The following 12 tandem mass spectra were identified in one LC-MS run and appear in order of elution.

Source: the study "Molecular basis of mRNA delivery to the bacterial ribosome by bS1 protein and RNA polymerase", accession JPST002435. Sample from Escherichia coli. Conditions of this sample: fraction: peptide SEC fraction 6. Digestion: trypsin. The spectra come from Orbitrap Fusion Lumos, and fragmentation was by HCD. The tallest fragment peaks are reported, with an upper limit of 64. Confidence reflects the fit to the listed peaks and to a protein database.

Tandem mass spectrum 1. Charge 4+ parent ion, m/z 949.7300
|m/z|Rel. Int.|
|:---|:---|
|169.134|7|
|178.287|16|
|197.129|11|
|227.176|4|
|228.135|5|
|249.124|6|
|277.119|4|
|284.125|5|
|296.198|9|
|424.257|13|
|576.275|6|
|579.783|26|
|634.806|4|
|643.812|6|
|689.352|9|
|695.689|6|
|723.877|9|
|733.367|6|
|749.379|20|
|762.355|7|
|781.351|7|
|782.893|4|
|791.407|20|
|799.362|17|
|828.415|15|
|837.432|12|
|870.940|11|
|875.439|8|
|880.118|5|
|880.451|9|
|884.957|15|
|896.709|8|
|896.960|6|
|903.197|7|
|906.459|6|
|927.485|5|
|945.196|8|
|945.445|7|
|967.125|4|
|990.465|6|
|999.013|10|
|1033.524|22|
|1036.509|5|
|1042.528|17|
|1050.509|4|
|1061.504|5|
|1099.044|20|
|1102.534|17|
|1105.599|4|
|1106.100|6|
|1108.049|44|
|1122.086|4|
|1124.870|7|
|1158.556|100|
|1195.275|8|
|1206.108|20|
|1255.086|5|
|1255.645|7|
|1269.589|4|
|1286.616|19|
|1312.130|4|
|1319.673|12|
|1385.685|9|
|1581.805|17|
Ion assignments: y5 576.275, y6 +W 762.355, y7 +L 875.439, y8 +D 990.465, y9 +A 1061.504, y10 +P 1158.556, y10++ 579.783, y11 +Q 1286.616, y11++ 643.812, y12 +V 1385.685, y14 +PV 1581.805, y14++ 791.407, b15++ 828.415, b16++ +I 884.957, b18++ +EV 999.013, b19++ +S 1042.528, b20++ +M 1108.049, b22++ +PV 1206.108, b23++ +V 1255.645, b23+++ 837.432, b24++ +Q 1319.673, b24+++ 880.118, y11-NH3 1269.589, y11-H2O++ 634.806, y14-NH3++ 782.893, b19-H2O++ 1033.524, b20-H2O++ 1099.044, int(PV-CO) 169.134, int(PV) 197.129, int(NI) 228.135, int(PAD) 284.125, int(PVV) 296.198, int(PVVQ) 424.257, b24+++ isotope 880.451
Proposed peptides:
1. KVENIVREEMNNAGAIEVSMPVVQPADLWQESGR - probable, 90%
Elemental formula: C162H263N47O54S2 | Protein match: Proline--tRNA ligase (proS, Q8X8W2) | Taxon: Escherichia coli

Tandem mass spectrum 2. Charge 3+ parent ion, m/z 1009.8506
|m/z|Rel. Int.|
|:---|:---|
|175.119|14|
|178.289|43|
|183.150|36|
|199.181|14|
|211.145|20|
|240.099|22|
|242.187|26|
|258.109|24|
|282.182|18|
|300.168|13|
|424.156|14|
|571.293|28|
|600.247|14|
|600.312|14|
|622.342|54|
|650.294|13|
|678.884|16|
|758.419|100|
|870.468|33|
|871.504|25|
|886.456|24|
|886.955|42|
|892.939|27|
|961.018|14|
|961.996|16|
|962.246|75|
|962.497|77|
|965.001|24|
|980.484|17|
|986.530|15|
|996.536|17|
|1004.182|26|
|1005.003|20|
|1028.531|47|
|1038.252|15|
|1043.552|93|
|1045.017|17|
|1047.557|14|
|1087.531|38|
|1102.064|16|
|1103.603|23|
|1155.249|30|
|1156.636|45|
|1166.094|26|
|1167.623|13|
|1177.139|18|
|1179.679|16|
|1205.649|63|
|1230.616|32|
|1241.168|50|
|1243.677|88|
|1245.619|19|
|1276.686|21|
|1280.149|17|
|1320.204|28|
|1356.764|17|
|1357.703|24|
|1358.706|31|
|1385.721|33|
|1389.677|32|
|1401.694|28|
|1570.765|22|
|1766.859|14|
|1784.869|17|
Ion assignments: y10 1047.557, y12 +PV 1243.677, y12++ 622.342, y13 +I 1356.764, y13++ 678.884, y19++ 961.018, y20++ +A 996.536, y22++ +TL 1103.603, y23++ +F 1177.139, y24++ +G 1205.649, y25++ +A 1241.168, y26++ +A 1276.686, y27++ +S 1320.204, y28++ +M 1385.721, b2 +EQ 258.109, b18 1784.869, b18++ 892.939, y12-CH4SO 1179.679, b2-H2O 240.099, b6-H2O 600.247, b18-H2O 1766.859, precursor-NH3+++ 1004.182
Proposed peptides:
1. EQMSAAGFTLAGADHAIIPVM(+15.99)LGDAVVAQK - probable, 90%
Elemental formula: C132H215N35O42S2 | Protein match: 2-amino-3-ketobutyrate coenzyme A ligase (kbl, P0AB78) | Taxon: Escherichia coli

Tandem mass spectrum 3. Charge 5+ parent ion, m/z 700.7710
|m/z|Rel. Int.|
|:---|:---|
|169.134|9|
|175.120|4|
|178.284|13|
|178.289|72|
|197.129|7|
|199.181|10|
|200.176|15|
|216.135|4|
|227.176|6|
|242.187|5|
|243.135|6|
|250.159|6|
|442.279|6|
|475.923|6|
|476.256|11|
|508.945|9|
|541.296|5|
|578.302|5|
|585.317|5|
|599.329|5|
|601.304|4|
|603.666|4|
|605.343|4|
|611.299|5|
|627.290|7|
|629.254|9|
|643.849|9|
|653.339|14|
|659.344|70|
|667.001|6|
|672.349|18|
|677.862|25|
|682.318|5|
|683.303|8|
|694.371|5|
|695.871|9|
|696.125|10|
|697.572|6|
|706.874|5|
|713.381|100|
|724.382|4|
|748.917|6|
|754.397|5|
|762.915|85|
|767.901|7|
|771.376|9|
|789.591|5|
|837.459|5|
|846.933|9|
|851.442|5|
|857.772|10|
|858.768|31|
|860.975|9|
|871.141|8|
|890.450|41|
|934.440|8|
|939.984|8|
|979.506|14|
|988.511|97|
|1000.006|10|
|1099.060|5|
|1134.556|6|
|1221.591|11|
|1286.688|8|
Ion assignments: y1 +R 175.120, y5 599.329, y7 +GD 771.376, y8 +Y 934.440, y10 +SL 1134.556, y11 +S 1221.591, y11++ 611.299, y13++ +LI 724.382, y14++ +S 767.901, y16++ +GT 846.933, y17++ +S 890.450, y18++ +V 939.984, y19++ +P 988.511, y19+++ 659.344, b2 +SK 216.135, b12++ 677.862, b13++ +A 713.381, b13+++ 475.923, b14++ +V 762.915, b14+++ 508.945, b15+++ +P 541.296, b16++ +V 860.975, y19-H2O++ 979.506, b14-NH3++ 754.397, int(VP-CO) 169.134, int(VP) 197.129, int(LI-CO) 199.181, int(LI) 227.176, int(KL) 242.187
Proposed peptides:
1. SKLDTFIQHAVNAVPVSGTSLISSLYGDSLSHR - probable, 90%
Elemental formula: C154H247N43O50 | Protein match: Transcriptional repressor PaaX (paaX, P76086) | Taxon: Escherichia coli

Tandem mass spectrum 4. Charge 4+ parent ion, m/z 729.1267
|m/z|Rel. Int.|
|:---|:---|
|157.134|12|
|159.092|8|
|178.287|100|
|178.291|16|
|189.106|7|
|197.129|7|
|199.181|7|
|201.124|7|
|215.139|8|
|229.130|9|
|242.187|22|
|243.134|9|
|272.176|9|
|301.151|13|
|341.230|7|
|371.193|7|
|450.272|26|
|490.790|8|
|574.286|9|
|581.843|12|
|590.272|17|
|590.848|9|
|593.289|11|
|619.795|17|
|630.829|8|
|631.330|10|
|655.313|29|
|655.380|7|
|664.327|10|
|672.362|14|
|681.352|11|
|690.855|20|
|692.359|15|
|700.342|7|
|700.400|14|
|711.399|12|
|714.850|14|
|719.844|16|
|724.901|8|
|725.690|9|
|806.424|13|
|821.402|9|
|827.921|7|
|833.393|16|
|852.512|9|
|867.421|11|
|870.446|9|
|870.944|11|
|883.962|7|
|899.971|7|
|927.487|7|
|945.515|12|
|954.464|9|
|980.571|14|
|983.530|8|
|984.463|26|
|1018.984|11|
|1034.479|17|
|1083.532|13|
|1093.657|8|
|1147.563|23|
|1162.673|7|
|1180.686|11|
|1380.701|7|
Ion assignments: y5 593.289, y6 +V 692.359, y7 +E 821.402, y8 +Y 984.463, y9 +V 1083.532, y12 +PTV 1380.701, y12++ 690.855, y16++ 883.962, b2 +LE 243.134, b8 1034.479, b9 +L 1147.563, b9++ 574.286, b10++ +I 630.829, b11++ +T 681.352, a2 215.139, int(TTAP) 371.193, b10++ isotope 631.330
Proposed peptides:
1. LEREYDLDLITTAPTVVYEVETTSR - probable, 90%
Elemental formula: C128H205N31O46 | Protein match: Elongation factor 4 (lepA, P60787) | Taxon: Escherichia coli

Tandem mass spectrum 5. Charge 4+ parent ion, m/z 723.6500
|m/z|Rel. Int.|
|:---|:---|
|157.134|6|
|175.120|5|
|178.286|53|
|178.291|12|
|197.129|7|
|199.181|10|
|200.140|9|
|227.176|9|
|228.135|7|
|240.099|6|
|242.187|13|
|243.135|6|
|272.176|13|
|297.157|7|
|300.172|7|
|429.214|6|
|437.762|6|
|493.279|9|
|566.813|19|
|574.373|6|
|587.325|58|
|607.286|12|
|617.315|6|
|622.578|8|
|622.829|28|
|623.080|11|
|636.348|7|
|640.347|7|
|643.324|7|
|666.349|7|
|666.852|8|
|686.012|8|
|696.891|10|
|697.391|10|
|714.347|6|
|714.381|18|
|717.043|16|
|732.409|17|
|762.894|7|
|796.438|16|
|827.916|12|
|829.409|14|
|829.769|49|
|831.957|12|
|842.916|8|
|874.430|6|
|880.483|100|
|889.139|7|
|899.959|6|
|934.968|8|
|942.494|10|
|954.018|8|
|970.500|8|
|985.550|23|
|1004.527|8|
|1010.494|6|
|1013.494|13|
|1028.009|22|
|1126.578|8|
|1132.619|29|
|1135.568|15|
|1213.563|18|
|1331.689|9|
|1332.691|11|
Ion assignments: y1 +R 175.120, y11++ 640.347, y12++ +L 696.891, y13++ +A 732.409, y14++ +Q 796.438, y15++ +A 831.957, y16++ +P 880.483, y16+++ 587.325, y17++ +F 954.018, y17+++ 636.348, y24+++ 889.139, b2 +LL 227.176, b5 +PHI 574.373, b9 985.550, b9++ 493.279, b10 +F 1132.619, b10++ 566.813, a2 199.181, int(VAG) 228.135, int(PAQ) 297.157, y12++ isotope 697.391
Proposed peptides:
1. LLPHIPADQFPAQALAC(+57.02)ELYKVAGIR - probable, 90%
Elemental formula: C133H211N35O35S | Protein match: Tryptophanase (tnaA, Q8XB34) | Taxon: Escherichia coli

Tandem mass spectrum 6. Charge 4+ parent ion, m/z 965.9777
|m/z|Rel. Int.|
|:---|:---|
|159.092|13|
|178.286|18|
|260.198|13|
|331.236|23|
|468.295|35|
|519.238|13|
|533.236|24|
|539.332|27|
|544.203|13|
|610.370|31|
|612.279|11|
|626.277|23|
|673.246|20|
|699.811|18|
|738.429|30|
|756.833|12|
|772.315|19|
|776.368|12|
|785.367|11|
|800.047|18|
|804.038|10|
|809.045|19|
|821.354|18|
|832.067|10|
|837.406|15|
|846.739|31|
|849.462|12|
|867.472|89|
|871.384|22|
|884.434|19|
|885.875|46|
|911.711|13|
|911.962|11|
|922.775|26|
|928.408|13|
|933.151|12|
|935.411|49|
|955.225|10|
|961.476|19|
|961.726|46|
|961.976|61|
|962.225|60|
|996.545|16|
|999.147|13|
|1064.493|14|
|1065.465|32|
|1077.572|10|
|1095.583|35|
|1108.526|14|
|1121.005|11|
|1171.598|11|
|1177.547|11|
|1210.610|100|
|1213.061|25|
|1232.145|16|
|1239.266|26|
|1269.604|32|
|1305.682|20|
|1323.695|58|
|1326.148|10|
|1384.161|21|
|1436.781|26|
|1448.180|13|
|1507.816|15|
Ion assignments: y2 +LK 260.198, y3 +A 331.236, y4 +H 468.295, y5 +A 539.332, y6 +A 610.370, y7 +Q 738.429, y8 +E 867.472, y10 +EV 1095.583, y11 +D 1210.610, y12 +L 1323.695, y13 +L 1436.781, y14 +A 1507.816, y18++ 996.545, y22++ 1232.145, y23++ +F 1305.682, b5 544.203, b6 +E 673.246, b7 +V 772.315, b8 +V 871.384, b9 +G 928.408, b10 +H 1065.465, b10++ 533.236, b11++ +W 626.277, b12++ +F 699.811, b13++ +N 756.833, b14++ +E 821.354, b15++ +E 885.875, b16++ +V 935.411, b19++ +KEN 1121.005, b20++ +L 1177.547, b20+++ 785.367, b21++ +A 1213.061, b21+++ 809.045, b22++ +L 1269.604, b22+++ 846.739, b23++ +L 1326.148, b23+++ 884.434, b24+++ +D 922.775, b25++ +E 1448.180, y8-H2O 849.462, y10-H2O 1077.572, precursor-H2O++++ 961.476, precursor-NH3++++ 961.726, immonium W 159.092, precursor-NH3++++ isotope 961.976, precursor-NH3++++ 2nd isotope 962.225
Proposed peptides:
1. MSMGHEVVGHWFNEEVKENLALLDEVEQAAHALK - confident, 99%
Elemental formula: C170H262N46O53S2 | Protein match: UPF0231 protein YacL (yacL, P0A8E6) | Taxon: Escherichia coli

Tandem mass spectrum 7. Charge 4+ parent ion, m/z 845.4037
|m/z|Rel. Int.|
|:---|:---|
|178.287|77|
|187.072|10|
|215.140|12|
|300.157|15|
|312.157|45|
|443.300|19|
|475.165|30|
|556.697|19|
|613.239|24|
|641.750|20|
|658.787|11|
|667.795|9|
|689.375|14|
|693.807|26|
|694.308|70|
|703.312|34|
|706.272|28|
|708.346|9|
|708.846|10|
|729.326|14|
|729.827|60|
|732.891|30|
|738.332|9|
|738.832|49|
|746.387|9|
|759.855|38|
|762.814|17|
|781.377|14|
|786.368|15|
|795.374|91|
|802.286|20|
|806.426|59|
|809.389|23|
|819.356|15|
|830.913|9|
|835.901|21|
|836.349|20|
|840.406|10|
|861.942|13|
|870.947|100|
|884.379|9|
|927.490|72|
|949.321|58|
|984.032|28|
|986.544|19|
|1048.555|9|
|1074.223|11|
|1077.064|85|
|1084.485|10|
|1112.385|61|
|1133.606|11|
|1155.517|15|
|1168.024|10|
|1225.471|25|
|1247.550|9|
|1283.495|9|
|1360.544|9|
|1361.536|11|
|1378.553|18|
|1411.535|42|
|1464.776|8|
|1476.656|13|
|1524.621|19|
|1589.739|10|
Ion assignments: y4 443.300, y12++ 689.375, y13 +S 1464.776, y13++ 732.891, y14++ +F 806.426, y15++ +E 870.947, y16++ +I 927.490, y17++ +L 984.032, y18++ +E 1048.555, y19++ +G 1077.064, y20++ +L 1133.606, y15-H2O++ 861.942, int(LGE) 300.157
Proposed peptides:
1. C(+57.02)SDHTAFMYLGELIEFSNTDDLFTKPAKK - probable, 90%
Elemental formula: C151H228N36O48S2 | Protein match: Phosphate import ATP-binding protein PstB (pstB, P0AAH2) | Taxon: Escherichia coli

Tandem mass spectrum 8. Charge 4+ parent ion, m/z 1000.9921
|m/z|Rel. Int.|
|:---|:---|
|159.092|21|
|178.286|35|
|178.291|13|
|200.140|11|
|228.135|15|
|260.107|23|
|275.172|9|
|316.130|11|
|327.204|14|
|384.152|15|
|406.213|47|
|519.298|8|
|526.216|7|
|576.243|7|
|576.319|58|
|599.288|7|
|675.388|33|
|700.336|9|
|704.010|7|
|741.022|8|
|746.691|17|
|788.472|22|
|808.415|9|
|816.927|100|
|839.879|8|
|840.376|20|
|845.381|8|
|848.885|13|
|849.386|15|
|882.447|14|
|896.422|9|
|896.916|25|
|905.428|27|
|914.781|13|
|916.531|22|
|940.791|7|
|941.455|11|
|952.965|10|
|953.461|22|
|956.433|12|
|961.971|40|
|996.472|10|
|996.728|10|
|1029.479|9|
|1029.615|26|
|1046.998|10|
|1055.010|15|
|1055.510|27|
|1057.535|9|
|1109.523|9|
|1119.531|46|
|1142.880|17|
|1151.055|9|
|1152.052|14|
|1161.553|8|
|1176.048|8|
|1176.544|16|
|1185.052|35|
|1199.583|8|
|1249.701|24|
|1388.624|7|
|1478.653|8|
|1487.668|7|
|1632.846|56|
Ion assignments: y2 +QK 275.172, y3 +M 406.213, y4 +I 519.298, y5 +G 576.319, y6 +V 675.388, y7 +L 788.472, y8 +Q 916.531, y9 +L 1029.615, y11 +GY 1249.701, y15 1632.846, y15++ 816.927, y16++ +M 882.447, b2 +QV 228.135, b3 +V 327.204, b14++ 848.885, b15++ +L 905.428, b16++ +L 961.971, b17++ +W 1055.010, b18++ +E 1119.531, b18+++ 746.691, b19++ +M 1185.052, b28+++ 1109.523, b30+++ +VG 1161.553, y15-NH3++ 808.415, b14-H2O++ 839.879, b14-NH3++ 840.376, b15-H2O++ 896.422, b15-NH3++ 896.916, b16-H2O++ 952.965, b16-NH3++ 953.461, b19-H2O++ 1176.048, b19-NH3++ 1176.544, a2 200.140, precursor-NH3++++ 996.728, int(MQ) 260.107, int(WE) 316.130, int(PGND) 384.152, immonium W 159.092, b14++ isotope 849.386, b17++ isotope 1055.510
Proposed peptides:
1. QVVPDYEHLHDAYELLWEMPGNDGYLQLVGIMQK - confident, 99%
Elemental formula: C182H270N44O54S2 | Protein match: Ribonucleoside-diphosphate reductase 1 subunit alpha (nrdA, P00452) | Taxon: Escherichia coli

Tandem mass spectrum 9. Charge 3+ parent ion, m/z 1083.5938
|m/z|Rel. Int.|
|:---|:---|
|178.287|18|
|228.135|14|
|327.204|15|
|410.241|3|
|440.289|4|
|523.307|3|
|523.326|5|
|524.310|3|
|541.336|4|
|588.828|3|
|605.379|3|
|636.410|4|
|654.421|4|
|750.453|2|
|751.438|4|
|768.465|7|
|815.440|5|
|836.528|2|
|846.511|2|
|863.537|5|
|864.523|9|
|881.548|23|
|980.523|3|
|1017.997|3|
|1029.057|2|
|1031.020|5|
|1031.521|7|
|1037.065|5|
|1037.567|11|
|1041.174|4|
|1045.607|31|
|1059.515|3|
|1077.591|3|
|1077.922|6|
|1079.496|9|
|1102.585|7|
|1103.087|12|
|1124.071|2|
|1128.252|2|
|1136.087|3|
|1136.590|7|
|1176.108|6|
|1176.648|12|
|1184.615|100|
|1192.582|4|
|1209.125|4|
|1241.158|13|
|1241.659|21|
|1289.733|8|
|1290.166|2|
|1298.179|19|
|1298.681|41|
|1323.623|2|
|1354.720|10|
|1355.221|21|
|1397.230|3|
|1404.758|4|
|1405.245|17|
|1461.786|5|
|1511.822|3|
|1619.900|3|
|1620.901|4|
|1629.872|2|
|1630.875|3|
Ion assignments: y5 605.379, y9 1045.607, y9++ 523.307, y10 +M 1176.648, y10++ 588.828, y11 +I 1289.733, y12 +D 1404.758, y14 +PQ 1629.872, y14++ 815.440, y17++ +RDC(+57.02) 1031.020, y19++ +PL 1136.087, y20++ +P 1184.615, y21++ +L 1241.158, y22++ +N 1298.179, y23++ +L 1354.720, y24++ +T 1405.245, y25++ +L 1461.786, b2 +LN 228.135, b3 +V 327.204, b4 +L 440.289, b5 +T 541.336, b6 +L 654.421, b7 +N 768.465, b8 +L 881.548, b14 1619.900, b17++ +PQD 980.523, b18++ +I 1037.065, b19++ +M 1102.585, y20-NH3++ 1176.108, b5-H2O 523.326, b5-NH3 524.310, b6-H2O 636.410, b7-H2O 750.453, b7-NH3 751.438, b8-H2O 863.537, b8-NH3 864.523, precursor-H2O+++ 1077.591, precursor-NH3+++ 1077.922, y17++ isotope 1031.521, b18++ isotope 1037.567, b19++ isotope 1103.087, y19++ isotope 1136.590, y21++ isotope 1241.659, y22++ isotope 1298.681, y23++ isotope 1355.221, b14 isotope 1620.901, y14 isotope 1630.875
Proposed peptides:
1. LNVLTLNLPPLRDC(+57.02)PQDIMPLTELFVAR - confident, 99%
Elemental formula: C146H242N38O41S2 | Protein match: HTH-type transcriptional regulatory protein TyrR (tyrR, P07604) | Taxon: Escherichia coli

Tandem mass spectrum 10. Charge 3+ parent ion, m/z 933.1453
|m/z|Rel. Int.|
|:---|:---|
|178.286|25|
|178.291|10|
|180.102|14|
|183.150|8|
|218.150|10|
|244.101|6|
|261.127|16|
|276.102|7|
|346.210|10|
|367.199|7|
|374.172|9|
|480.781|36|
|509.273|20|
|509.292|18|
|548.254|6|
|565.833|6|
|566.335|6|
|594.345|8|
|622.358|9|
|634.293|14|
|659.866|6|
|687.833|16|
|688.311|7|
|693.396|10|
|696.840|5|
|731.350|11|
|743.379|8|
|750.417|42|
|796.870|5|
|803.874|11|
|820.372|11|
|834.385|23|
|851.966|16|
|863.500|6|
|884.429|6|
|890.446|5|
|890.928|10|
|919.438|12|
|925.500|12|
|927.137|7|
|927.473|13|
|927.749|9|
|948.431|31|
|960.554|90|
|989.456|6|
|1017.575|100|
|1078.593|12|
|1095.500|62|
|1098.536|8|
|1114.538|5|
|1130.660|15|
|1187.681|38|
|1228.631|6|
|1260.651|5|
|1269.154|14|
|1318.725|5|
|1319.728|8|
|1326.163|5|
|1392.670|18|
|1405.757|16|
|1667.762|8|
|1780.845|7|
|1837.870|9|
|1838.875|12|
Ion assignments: y2 +AK 218.150, y3 +Q 346.210, y4 +Y 509.273, y5 +I 622.358, y6 +A 693.396, y7 +G 750.417, y8 +I 863.500, y9 +P 960.554, y9++ 480.781, y10 +G 1017.575, y10++ 509.292, y11 +L 1130.660, y11++ 565.833, y12 +G 1187.681, y12++ 594.345, y13 +M 1318.725, y13++ 659.866, y14 +S 1405.757, y17++ +PTV 851.966, y18++ +F 925.500, y23++ 1269.154, b2 +LM(+15.99) 261.127, b5 +PEF 634.293, b6 +W 820.372, b7 +Q 948.431, b8 +F 1095.500, b11 +PTV 1392.670, b14 +SMG 1667.762, b15 +L 1780.845, b16 +G 1837.870, y7-NH3++ 367.199, b7-CH4SO 884.429, precursor-H2O+++ 927.137, precursor-NH3+++ 927.473, int(SMG) 276.102, int(PEF) 374.172, int(PEFWQ) 688.311, y11++ isotope 566.335, y13 isotope 1319.728, b16 isotope 1838.875
Proposed peptides:
1. LM(+15.99)PEFWQFPTVSMGLGPIGAIYQAK - confident, 99%
Elemental formula: C132H197N29O34S2 | Protein match: Pyruvate dehydrogenase E1 component (aceE, P0AFG9) | Taxon: Escherichia coli

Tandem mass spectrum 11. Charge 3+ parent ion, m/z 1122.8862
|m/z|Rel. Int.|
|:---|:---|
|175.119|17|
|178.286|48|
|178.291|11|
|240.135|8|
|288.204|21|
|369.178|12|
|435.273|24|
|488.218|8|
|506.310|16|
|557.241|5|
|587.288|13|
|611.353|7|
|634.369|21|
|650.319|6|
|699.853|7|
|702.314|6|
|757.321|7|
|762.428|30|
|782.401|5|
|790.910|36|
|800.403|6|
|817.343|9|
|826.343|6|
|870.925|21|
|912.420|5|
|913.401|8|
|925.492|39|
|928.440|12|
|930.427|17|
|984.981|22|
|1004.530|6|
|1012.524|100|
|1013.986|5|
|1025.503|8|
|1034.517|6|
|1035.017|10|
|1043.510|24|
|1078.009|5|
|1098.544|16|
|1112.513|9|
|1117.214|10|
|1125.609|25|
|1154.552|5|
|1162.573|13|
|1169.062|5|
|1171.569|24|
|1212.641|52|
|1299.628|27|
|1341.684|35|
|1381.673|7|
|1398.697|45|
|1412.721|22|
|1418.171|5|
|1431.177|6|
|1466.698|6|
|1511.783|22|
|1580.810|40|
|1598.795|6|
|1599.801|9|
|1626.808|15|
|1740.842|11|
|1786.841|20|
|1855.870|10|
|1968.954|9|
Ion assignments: y1 +R 175.119, y2 +L 288.204, y3 +F 435.273, y4 +A 506.310, y5 +Q 634.369, y6 +Q 762.428, y7 +Y 925.492, y8 +S 1012.524, y9 +L 1125.609, y10 +S 1212.641, y11 +E 1341.684, y12 +A 1412.721, y14 +PA 1580.810, y14++ 790.910, y15 +C(+57.02) 1740.842, y15++ 870.925, y16 +D 1855.870, y16++ 928.440, y17 +L 1968.954, y17++ 984.981, y18++ +V 1034.517, y19++ +Q 1098.544, y20++ +Q 1162.573, b4 488.218, b5 +V 587.288, b6 +D 702.314, b7 +D 817.343, b8 +L 930.427, b9 +L 1043.510, b10 +Q 1171.569, b11 +Q 1299.628, b12 +V 1398.697, b13 +L 1511.783, b14 +D 1626.808, b15 +C(+57.02) 1786.841, y14-NH3++ 782.401, b8-H2O 912.420, b8-NH3 913.401, b9-H2O 1025.503, b10-NH3 1154.552, b12-NH3 1381.673, precursor-NH3+++ 1117.214, int(PAA) 240.135, int(PAAE) 369.178, y18++ isotope 1035.017
Proposed peptides:
1. LMNEVDDLLQQVLDC(+57.02)PAAESLSYQQAFLR - confident, 99%
Elemental formula: C146H232N38O49S2 | Protein match: Elongation factor P--(R)-beta-lysine ligase (epmA, P0A8N9) | Taxon: Escherichia coli

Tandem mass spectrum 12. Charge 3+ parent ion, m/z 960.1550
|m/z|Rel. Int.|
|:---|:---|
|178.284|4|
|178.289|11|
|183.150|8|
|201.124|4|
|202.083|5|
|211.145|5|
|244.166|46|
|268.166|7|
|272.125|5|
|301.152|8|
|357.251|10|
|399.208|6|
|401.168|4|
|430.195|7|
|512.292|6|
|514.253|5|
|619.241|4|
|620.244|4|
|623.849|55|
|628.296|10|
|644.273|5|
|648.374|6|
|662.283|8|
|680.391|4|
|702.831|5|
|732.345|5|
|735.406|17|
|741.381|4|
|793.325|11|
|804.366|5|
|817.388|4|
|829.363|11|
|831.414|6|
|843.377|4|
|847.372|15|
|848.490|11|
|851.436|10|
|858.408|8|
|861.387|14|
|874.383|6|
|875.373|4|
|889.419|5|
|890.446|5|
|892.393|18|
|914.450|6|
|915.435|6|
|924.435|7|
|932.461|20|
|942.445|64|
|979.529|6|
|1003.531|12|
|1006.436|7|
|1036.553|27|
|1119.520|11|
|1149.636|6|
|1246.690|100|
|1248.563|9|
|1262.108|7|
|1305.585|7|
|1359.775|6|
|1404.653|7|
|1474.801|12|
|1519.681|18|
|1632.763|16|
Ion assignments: y2 +PK 244.166, y3 +L 357.251, y5 +QY 648.374, y6 +S 735.406, y7 +I 848.490, y8 +M 979.529, y9 +G 1036.553, y10 +L 1149.636, y11 +P 1246.690, y11++ 623.849, y12 +I 1359.775, y12++ 680.391, y13 +D 1474.801, b2 +NS 202.083, b3 +V 301.152, b4 +E 430.195, b6 +TM 662.283, b7 +M 793.325, b8 +V 892.393, b9 +N 1006.436, b10 +L 1119.520, b11 +E 1248.563, b12 +G 1305.585, b13 +V 1404.653, b14 +D 1519.681, b15 +I 1632.763, b6-H2O 644.273, b8-H2O 874.383, b8-NH3 875.373, int(IP-CO) 183.150, int(IS) 201.124, int(IP) 211.145, int(PLG) 268.166, int(GVD) 272.125, int(PLGM) 399.208, int(EGVD) 401.168, int(PLGMI) 512.292
Proposed peptides:
1. NSVETMMVNLEGVDIPLGMISQYLPK - confident, 99%
Elemental formula: C126H208N30O40S3 | Protein match: D-tagatose-1,6-bisphosphate aldolase subunit GatZ (gatZ, P0C8J8) | Taxon: Escherichia coli